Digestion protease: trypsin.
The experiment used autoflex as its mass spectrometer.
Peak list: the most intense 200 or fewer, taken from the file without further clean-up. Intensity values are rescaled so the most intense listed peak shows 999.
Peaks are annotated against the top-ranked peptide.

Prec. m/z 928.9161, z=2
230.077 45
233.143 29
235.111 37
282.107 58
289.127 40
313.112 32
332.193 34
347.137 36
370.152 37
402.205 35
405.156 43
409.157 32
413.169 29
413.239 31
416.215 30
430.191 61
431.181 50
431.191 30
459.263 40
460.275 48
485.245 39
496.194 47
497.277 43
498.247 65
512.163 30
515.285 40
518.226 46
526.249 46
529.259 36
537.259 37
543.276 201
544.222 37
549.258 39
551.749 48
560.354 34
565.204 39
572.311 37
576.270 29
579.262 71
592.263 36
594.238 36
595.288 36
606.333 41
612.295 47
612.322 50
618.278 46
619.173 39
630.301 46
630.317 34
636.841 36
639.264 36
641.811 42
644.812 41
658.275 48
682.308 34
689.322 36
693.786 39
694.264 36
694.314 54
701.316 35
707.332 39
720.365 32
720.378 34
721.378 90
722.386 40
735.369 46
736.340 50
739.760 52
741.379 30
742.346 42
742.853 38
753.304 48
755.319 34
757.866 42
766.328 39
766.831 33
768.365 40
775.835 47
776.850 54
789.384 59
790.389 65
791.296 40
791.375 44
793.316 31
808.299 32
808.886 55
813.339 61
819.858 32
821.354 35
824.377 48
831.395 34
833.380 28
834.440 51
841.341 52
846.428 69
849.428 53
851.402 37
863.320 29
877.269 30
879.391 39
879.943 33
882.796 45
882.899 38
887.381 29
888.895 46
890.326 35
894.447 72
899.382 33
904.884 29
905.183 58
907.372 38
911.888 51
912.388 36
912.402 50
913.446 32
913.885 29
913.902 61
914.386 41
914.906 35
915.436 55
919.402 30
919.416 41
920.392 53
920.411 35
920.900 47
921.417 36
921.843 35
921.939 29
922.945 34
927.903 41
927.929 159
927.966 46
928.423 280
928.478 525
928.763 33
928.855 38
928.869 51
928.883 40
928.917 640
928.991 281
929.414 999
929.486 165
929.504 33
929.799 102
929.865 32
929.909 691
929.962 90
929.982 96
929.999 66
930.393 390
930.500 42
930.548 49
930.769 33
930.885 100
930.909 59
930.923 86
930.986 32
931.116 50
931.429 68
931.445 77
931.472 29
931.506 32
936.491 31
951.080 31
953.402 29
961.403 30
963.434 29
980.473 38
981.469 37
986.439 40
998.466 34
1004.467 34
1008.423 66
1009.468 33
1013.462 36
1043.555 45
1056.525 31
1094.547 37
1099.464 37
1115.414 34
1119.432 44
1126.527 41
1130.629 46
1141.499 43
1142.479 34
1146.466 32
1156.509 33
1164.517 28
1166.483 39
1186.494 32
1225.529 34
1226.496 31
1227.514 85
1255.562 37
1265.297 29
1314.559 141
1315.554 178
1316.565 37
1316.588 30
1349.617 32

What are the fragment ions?
y(4)	459.263
y(5)	606.333
y(6)	720.378
y(7)	849.428
y(8)	980.473
y(10)	1227.514
y(11)	1314.559
y(15)^2	879.391
b(4)	430.191
b(5)	543.276
b(6)	630.301
b(9)	1008.423
y(7)-18	831.395
y(8)-17	963.434
y(14)-18^2	819.858
b(4)-17	413.169
b(5)-17	526.249
b(6)-18	612.295
b(10)-18	1119.432
a(5)	515.285
p-17^2	920.392
p^2	928.917
b(4) M+1	431.191
p-17^2 M+1	920.900
p^2 M+1	929.414
y(8) M+1	981.469
y(11) M+1	1315.554
y(11) M+2	1316.565

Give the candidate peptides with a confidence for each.
VTDNISSC(cam)MENFNLGR, high

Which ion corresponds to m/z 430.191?
m/z 430.191 is identified as b(4), representing the first 4 residues (VTDN), charge 1+.

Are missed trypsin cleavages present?
No missed cleavages.

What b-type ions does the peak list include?
b4, b5, b6 and b9.